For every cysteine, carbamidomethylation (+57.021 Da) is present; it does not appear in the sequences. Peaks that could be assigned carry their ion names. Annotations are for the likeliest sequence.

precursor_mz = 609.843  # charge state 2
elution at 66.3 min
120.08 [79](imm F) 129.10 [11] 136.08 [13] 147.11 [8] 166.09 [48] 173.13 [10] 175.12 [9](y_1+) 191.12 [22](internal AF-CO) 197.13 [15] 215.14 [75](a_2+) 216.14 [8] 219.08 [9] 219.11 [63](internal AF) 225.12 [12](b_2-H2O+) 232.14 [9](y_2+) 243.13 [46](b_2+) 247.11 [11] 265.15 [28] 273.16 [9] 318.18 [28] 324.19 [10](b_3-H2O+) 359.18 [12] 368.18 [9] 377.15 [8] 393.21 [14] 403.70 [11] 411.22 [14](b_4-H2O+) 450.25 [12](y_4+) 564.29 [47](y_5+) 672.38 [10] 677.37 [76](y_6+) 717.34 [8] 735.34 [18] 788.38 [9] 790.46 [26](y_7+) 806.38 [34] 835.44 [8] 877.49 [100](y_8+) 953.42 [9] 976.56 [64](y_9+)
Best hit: EIVSLLNAFGR - 99%
PTMs: none; Formula: C55H91N15O16; Calculated mass: 1217.6768 Da; Explained intensity: 66%; Bond coverage: 8 of 10; Measured neutral mass: 1217.671 Da; Order not shown by the fragments: E1-I2, A8-F9

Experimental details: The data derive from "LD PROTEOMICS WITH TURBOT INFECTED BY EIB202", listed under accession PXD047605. The analysed material came from Scophthalmus maximus. Recorded for this sample: material: liver lipid droplets; time: 48 hours post-injection; treatment: PBS injection (control). Proteins were digested with trypsin. These are HCD spectra acquired on Q Exactive HF.